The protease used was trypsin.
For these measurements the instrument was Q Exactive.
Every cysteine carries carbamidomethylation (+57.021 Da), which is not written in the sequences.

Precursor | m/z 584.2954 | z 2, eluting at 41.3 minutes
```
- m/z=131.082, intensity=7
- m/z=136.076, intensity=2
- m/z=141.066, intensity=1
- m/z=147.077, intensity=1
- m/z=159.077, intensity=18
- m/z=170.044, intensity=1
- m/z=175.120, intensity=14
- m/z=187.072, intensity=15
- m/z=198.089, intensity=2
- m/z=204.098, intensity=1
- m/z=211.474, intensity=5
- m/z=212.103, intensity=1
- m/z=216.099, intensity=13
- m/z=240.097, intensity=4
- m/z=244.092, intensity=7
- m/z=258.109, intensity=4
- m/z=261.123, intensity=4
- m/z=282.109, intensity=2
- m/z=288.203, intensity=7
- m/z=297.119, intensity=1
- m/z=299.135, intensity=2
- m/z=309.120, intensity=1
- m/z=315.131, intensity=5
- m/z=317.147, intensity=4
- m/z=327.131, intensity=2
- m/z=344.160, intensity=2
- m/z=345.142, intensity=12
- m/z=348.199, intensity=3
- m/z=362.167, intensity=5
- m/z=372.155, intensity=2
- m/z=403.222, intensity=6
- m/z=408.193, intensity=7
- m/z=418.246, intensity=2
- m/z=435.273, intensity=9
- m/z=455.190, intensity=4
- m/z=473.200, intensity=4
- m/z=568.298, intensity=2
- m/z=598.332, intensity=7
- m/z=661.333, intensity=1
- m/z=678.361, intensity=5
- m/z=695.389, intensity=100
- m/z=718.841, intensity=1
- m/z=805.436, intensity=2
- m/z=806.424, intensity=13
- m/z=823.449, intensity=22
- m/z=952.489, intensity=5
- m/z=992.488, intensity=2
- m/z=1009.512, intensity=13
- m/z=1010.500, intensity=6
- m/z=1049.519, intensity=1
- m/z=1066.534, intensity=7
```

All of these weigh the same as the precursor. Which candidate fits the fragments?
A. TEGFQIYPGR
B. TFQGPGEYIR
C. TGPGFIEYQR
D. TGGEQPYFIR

Option D.

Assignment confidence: very strong, 99%
Ions assigned: 695.389 [y5+], 823.449 [y6+], 159.077 [b2+], 187.072 [internal-GE], 175.120 [y1+], 806.424 [y6-NH3+], 216.099 [b3+], 1009.512 [y8+], 345.142 [b4+], 435.273 [y3+], 288.203 [y2+], 598.332 [y4+], 131.082 [a2+], 408.193 [internal-PYF], 1066.534 [y9+], 244.092 [internal-GGE], 315.131 [internal-GEQ], 678.361 [y5-NH3+], 952.489 [y7+], 317.147 [a4+], 240.097 [internal-EQ-H2O], 258.109 [internal-EQ], 261.123 [internal-PY], 473.200 [b5+], 455.190 [b5-H2O+], 348.199 [y5++], 198.089 [b3-H2O+], 372.155 [internal-GGEQ], 418.246 [y3-NH3+], 136.076 [imm(Y)], 327.131 [b4-H2O+], 992.488 [y8-NH3+], 297.119 [internal-GEQ-H2O], 141.066 [b2-H2O+]